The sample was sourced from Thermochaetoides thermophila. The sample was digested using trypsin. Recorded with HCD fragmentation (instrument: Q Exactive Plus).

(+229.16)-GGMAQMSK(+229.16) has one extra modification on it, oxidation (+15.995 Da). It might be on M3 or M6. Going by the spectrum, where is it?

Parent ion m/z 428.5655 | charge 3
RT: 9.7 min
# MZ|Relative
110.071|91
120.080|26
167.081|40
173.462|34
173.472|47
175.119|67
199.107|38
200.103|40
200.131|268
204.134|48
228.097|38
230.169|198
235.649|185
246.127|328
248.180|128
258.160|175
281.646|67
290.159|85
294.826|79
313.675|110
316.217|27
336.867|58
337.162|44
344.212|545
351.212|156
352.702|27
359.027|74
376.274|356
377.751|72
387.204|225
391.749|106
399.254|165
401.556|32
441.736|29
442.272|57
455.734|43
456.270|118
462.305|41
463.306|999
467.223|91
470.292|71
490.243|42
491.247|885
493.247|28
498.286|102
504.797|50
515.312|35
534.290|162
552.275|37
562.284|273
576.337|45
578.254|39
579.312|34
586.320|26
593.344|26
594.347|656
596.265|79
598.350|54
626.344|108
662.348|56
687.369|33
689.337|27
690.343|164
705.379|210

The answer is M3, corresponding to (+229.16)-GGM(+15.99)AQMSK(+229.16). Supporting ion data: b3 at 491.247, b4 at 562.284 and y3 at 594.347. Fit: M3, not M6.

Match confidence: 99%
Fragment ions:
| m/z | ion |
|---|---|
| 200.10 | int. AQ |
| 230.17 | whole tag |
| 316.22 | a2 |
| 344.21 | b2 |
| 352.70 | y4-H2O++ |
| 376.27 | y1 |
| 463.31 | y2 |
| 490.24 | y7-H2O++ |
| 491.25 | b3 |
| 498.29 | b4-CH4SO |
| 534.29 | a4 |
| 562.28 | b4 |
| 576.34 | y3-H2O |
| 594.35 | y3 |
| 626.34 | b5-CH4SO |
| 662.35 | a5 |
| 690.34 | b5 |
| 705.38 | y4-NH3 |